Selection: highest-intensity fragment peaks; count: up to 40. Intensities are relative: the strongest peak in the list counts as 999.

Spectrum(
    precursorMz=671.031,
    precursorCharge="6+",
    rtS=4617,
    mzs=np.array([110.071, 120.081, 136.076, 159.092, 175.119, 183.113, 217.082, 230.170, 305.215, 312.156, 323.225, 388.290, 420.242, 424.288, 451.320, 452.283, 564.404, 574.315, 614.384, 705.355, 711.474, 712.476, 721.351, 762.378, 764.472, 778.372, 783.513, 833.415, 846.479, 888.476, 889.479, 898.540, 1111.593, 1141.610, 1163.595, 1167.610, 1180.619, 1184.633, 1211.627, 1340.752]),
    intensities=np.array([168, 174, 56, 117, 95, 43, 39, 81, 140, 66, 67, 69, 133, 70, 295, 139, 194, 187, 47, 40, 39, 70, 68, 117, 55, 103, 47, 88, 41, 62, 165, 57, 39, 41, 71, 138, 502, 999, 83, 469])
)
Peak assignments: 175.119 (y1 +R); 846.479 (b5); 574.315 (y7-H2O++); 110.071 (imm H); 120.081 (imm F); 159.092 (imm W); 305.215 (whole tag)
Putative IDs:
#1 [TMTpro]-WINAGHEEEELK[TMTpro]PFVEPELDISDQK[TMTpro]R	60%
#2 anything else	40%
Neutral mass: 4020.142 Da

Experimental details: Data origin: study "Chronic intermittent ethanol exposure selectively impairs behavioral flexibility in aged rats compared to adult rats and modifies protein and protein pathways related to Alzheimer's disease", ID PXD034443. The sample under study is from Rattus norvegicus. Sample details: material: hippocampus; time: young adult (8 weeks old at start); tmt mix: ethanol gavage and water gavage rats; fraction: 22. The digestion used trypsin. Acquisition was done on Q Exactive HF.